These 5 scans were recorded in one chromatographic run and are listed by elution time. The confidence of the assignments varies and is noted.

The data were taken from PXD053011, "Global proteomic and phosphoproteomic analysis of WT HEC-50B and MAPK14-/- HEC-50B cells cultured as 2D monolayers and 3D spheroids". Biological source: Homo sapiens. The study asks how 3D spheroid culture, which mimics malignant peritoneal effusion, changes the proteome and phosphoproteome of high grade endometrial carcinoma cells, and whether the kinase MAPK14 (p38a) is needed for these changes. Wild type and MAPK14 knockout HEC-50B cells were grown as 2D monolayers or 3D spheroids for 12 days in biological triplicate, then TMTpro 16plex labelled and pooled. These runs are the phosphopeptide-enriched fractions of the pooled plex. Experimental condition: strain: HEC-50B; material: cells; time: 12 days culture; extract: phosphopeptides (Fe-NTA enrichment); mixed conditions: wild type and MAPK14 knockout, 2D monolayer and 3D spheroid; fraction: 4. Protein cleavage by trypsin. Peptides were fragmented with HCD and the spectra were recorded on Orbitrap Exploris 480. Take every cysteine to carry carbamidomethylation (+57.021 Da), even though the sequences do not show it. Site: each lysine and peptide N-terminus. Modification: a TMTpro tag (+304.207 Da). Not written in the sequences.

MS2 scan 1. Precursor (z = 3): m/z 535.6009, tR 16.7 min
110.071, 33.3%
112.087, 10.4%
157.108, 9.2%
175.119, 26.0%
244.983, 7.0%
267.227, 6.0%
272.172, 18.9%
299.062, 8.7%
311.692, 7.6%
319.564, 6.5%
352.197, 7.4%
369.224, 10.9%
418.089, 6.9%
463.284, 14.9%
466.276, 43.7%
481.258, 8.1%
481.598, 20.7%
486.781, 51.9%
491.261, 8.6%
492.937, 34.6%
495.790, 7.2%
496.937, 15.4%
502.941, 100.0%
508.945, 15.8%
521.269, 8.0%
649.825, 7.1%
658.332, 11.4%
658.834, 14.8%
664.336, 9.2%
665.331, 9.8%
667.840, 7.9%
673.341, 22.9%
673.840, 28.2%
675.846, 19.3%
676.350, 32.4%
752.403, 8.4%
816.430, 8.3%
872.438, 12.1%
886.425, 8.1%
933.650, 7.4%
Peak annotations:
- 110.071: immonium H
- 112.087: immonium R-NH3
- 157.108: y1-H2O+
- 175.119: y1+
- 272.172: y2+
- 311.692: y5++
- 352.197: y3-NH3+
- 369.224: y3+
- 463.284: b2+
- 466.276: y4+
- 502.941: precursor-H3PO4+++
- 521.269: b7-H3PO4++
Possible peptides:
* ASHS[Phospho]SERPPPR [0.50]
* ASHSS[Phospho]ERPPPR [0.45]
Protein's organism: Homo sapiens

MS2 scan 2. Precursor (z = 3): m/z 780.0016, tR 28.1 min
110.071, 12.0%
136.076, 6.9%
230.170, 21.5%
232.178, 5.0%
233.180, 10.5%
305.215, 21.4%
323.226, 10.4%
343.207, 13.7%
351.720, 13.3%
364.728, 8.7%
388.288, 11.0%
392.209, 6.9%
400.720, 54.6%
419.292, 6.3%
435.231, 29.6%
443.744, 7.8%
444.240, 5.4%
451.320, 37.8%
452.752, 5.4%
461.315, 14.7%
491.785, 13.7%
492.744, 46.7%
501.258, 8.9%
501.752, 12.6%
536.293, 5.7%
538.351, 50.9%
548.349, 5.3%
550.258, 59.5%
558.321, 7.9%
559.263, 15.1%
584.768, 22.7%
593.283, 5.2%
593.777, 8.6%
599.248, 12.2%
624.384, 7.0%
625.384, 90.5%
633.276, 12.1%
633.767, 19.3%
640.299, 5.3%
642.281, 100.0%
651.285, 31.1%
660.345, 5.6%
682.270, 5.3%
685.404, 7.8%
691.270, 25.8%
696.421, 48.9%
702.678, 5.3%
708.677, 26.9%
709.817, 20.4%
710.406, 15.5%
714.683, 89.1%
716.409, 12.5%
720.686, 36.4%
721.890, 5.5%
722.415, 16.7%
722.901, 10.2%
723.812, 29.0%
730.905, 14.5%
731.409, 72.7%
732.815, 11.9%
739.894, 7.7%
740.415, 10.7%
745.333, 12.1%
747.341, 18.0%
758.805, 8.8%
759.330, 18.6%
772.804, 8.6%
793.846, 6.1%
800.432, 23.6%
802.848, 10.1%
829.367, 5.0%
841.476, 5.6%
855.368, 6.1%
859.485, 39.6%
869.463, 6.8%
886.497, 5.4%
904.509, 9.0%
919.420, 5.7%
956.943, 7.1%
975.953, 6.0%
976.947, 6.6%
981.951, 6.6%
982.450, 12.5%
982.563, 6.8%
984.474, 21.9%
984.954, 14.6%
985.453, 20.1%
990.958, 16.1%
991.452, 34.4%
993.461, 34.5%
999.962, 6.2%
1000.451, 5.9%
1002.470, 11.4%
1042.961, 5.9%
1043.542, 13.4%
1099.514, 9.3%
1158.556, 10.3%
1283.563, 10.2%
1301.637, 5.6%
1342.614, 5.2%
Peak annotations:
- 110.071: immonium H
- 136.076: immonium Y
- 305.215: intact tag
- 343.207: b3++
- 392.209: b4-NH3++
- 400.720: b4++
- 435.231: b5-H3PO4++
- 451.320: y1+
- 461.315: b1+
- 492.744: b6-H3PO4++
- 538.351: y2+
- 548.349: b2+
- 550.258: b7-H3PO4++
- 599.248: b7++
- 625.384: y3+
- 685.404: b3+
- 691.270: b9-H3PO4++
- 696.421: y4+
- 747.341: precursor-H3PO4+++
- 772.804: b10-H3PO4++
- 800.432: b4+
- 841.476: y5-H2O+
- 859.485: y5+
- 869.463: b5-H3PO4+
- 984.474: b6-H3PO4+
- 1043.542: y7-H3PO4+
- 1099.514: b7-H3PO4+
- 1158.556: y8-H3PO4+
Possible peptides:
* RSHDS[Phospho]DDS[Phospho]DYASSK [0.99]
Precursor error: +0.9 ppm
Protein's organism: Homo sapiens

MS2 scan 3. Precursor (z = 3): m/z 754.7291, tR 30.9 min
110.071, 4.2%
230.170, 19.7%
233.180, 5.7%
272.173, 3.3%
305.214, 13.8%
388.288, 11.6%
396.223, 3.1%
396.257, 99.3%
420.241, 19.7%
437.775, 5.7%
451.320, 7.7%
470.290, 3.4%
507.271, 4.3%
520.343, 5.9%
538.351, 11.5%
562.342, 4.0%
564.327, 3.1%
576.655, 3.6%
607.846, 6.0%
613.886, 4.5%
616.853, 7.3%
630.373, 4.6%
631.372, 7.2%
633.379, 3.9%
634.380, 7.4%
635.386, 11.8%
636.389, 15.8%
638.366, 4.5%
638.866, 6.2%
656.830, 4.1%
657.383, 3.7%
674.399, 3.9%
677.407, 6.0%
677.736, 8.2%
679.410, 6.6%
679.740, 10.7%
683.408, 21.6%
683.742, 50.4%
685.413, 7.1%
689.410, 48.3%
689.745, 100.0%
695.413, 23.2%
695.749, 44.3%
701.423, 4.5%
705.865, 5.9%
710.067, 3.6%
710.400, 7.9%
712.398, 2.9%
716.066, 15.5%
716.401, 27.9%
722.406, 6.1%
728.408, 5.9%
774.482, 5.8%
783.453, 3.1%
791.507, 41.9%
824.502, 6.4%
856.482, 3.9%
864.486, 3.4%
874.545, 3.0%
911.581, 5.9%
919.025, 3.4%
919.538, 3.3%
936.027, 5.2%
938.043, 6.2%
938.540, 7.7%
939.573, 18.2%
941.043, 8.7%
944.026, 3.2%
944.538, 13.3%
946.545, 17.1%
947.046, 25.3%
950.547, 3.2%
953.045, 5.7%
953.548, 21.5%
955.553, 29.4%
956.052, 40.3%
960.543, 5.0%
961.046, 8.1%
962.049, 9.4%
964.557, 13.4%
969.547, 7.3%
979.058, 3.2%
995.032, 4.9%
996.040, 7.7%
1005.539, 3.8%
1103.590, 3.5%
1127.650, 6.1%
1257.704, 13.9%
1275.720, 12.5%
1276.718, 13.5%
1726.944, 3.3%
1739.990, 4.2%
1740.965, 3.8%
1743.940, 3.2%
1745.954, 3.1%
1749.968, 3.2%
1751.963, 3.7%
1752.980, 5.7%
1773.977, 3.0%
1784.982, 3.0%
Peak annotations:
- 305.214: intact tag
- 396.257: y4++
- 420.241: b1+
- 437.775: y5-H3PO4++
- 451.320: y1+
- 470.290: b3++
- 507.271: b2+
- 520.343: y2-H2O+
- 538.351: y2+
- 774.482: y4-NH3+
- 791.507: y4+
- 874.545: y5-H3PO4+
- 911.581: a3+
- 939.573: b3+
Possible peptides:
* DSKPSS[Phospho]T[Phospho]PRSK [0.80]
* DSKPS[Phospho]ST[Phospho]PRSK [0.15]
Protein's organism: Homo sapiens

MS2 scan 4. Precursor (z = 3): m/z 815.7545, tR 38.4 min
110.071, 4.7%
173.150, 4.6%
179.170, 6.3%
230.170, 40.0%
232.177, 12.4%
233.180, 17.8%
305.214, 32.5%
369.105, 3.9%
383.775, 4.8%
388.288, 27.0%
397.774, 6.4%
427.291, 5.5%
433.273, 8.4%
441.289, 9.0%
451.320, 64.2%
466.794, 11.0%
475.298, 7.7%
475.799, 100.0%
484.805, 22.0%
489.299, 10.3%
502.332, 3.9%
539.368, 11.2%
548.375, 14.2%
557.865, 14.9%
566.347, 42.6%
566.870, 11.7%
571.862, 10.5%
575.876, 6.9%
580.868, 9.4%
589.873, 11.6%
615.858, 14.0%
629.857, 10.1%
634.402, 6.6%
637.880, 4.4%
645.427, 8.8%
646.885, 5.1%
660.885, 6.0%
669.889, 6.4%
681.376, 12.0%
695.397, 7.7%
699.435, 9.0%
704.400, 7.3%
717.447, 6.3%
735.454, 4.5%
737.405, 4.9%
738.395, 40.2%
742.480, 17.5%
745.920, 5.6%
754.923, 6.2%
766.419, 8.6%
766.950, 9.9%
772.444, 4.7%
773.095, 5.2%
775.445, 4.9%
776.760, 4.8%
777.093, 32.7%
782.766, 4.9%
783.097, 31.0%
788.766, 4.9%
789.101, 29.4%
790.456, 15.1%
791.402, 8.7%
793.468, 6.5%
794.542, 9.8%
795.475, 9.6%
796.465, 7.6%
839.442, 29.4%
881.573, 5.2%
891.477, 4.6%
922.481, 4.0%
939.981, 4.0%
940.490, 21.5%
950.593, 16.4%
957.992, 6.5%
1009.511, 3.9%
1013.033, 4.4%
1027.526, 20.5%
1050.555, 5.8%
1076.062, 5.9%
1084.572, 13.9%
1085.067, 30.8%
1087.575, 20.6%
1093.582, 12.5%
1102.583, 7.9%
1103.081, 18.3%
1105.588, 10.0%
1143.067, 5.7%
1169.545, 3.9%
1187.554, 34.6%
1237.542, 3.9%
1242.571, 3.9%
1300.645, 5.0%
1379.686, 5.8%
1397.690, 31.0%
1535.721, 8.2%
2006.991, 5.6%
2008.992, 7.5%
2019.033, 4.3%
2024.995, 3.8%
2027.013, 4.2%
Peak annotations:
- 305.214: intact tag
- 397.774: b2++
- 441.289: b3++
- 451.320: y1+
- 475.799: b4-H3PO4++
- 566.347: y2+
- 580.868: b6-H3PO4++
- 629.857: b6++
- 660.885: b7-H3PO4++
- 681.376: y3+
- 704.400: b8-H3PO4++
- 738.395: y4+
- 754.923: b9-H3PO4++
- 783.097: precursor-H3PO4+++
- 794.542: b2+
- 839.442: y5+
- 881.573: b3+
- 891.477: b12-H3PO4++
- 922.481: y6-H2O+
- 940.490: y6+
- 950.593: b4-H3PO4+
- 1009.511: y7-H2O+
- 1027.526: y7+
- 1169.545: y8-H2O+
- 1187.554: y8+
- 1300.645: y9+
- 1379.686: y10-H2O+
- 1397.690: y10+
Possible peptides:
* GKSS[Phospho]PICSTTGDDK [0.99]
Precursor error: -0.9 ppm
Protein's organism: Homo sapiens

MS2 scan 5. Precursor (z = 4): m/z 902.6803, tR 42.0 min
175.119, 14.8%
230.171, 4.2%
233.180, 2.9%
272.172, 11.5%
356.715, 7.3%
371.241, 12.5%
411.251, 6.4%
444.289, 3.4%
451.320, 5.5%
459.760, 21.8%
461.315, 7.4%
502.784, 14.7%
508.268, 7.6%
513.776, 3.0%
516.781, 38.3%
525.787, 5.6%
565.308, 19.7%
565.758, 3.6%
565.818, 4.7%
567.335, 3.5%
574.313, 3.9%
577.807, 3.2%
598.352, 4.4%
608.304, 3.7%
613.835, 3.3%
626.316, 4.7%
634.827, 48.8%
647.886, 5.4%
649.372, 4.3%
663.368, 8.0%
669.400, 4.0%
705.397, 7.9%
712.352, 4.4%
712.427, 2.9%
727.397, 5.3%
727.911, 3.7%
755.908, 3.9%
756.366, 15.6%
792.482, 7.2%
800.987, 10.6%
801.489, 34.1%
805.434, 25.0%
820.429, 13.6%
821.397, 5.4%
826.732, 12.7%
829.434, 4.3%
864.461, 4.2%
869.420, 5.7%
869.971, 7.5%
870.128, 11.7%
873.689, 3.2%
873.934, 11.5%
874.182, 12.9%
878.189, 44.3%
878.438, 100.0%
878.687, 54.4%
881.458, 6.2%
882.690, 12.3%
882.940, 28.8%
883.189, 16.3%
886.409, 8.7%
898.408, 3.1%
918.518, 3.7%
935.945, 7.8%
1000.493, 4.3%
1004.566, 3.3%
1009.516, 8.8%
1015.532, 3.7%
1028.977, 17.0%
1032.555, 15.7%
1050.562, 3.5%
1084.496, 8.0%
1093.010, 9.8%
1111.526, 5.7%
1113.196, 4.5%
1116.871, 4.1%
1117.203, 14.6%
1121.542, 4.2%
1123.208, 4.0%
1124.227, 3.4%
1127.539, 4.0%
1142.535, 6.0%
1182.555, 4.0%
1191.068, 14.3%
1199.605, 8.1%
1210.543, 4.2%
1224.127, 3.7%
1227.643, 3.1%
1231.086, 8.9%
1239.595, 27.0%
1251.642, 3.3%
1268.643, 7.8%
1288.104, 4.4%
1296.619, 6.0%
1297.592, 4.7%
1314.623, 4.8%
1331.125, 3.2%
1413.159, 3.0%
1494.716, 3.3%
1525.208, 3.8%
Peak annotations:
- 175.119: y1+
- 356.715: y6++
- 371.241: y3+
- 459.760: b5-H3PO4++
- 461.315: b1+
- 513.776: y10++
- 516.781: b6-H3PO4++
- 565.308: b7-H3PO4++
- 567.335: y5-NH3+
- 577.807: y11++
- 608.304: int(PPVQGE)
- 613.835: b8-H3PO4++
- 626.316: y12-NH3++
- 634.827: y12++
- 663.368: b9-H3PO4++
- 669.400: b3-NH3+
- 712.352: b9++
- 712.427: y6+
- 727.397: b10-H3PO4++
- 755.908: b11-H3PO4++
- 756.366: y15++
- 820.429: b12-H3PO4++
- 826.732: y24+++
- 869.420: b12++
- 869.971: b13-H3PO4++
- 878.189: precursor-H3PO4++++
- 878.438: precursor-H3PO4++++ isotope
- 878.687: precursor-H3PO4++++ 2nd isotope
- 881.458: y8-NH3+
- 886.409: y17++
- 918.518: b5-H3PO4+
- 935.945: y18++
- 1009.516: y10-NH3+
- 1028.977: y20++
- 1032.555: b6-H3PO4+
- 1084.496: y21-NH3++
- 1093.010: y21++
- 1121.542: b18-H3PO4++
- 1142.535: y22++
- 1182.555: y23-NH3++
- 1191.068: y23++
- 1231.086: y24-NH3++
- 1239.595: y24++
- 1268.643: y12+
- 1288.104: y25-NH3++
- 1296.619: y25++
- 1331.125: y26-H3PO4++
- 1494.716: y15-NH3+
- 1525.208: y29-H3PO4++
Possible peptides:
* RPQYS[Phospho]NPPVQGEVMEGADNQGAGEQGRPVR [0.99]
Precursor error: -1.1 ppm
Protein's organism: Homo sapiens